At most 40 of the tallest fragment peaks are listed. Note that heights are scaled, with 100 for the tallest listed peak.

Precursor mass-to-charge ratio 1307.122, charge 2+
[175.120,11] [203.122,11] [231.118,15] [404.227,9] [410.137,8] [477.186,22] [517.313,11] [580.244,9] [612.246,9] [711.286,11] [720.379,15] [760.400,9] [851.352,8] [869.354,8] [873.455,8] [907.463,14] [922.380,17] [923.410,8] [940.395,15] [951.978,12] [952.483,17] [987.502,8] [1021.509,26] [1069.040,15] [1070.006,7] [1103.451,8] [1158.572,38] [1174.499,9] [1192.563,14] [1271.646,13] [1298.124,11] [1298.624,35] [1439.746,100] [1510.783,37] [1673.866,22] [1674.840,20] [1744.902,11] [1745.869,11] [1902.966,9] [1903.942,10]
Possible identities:
1. MVMDYAGTAYAPALHNFNELTQR 99%
Mods: none
Chemical formula: C115H173N31O35S2
Calculated monoisotopic mass: 2612.2152 Da
Matched intensity: 85%
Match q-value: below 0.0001
Precursor neutral mass: 2612.229 Da
Order not shown by the fragments: M1-V2, M3-D4, G7-T8, P12-A13, N18-E19, T21-Q22
Ions assigned: y(1) 175.120, y(3) 404.227, y(4) 517.313, y(6) 760.400, y(7) 907.463, y(8) 1021.509, y(9) 1158.572, y(10) 1271.646, y(12) 1439.746, y(12)++ 720.379, y(13) 1510.783, y(14) 1673.866, y(15) 1744.902, y(17) 1902.966, y(17)++ 951.978, y(18)++ 987.502, y(19)++ 1069.040, b(2) 231.118, b(4) 477.186, b(6) 711.286, b(8) 869.354, b(9) 940.395, b(10) 1103.451, b(11) 1174.499, b(8)-H2O 851.352, b(9)-H2O 922.380, a(2) 203.122, precursor-H2O++ 1298.124, precursor-NH3++ 1298.624, internal MDY 410.137, y(17)++ iso1 952.483

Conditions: Species in the dataset: Nitratidesulfovibrio vulgaris str. Hildenborough and Methanococcus maripaludis S2. Conditions of this sample: material: whole cells; medium: CCMA medium, anaerobic, 37 °C; time: stationary phase. Proteins were cut into peptides with trypsin. The measurements used Orbitrap Exploris 480 as the mass spectrometer and HCD for fragmentation.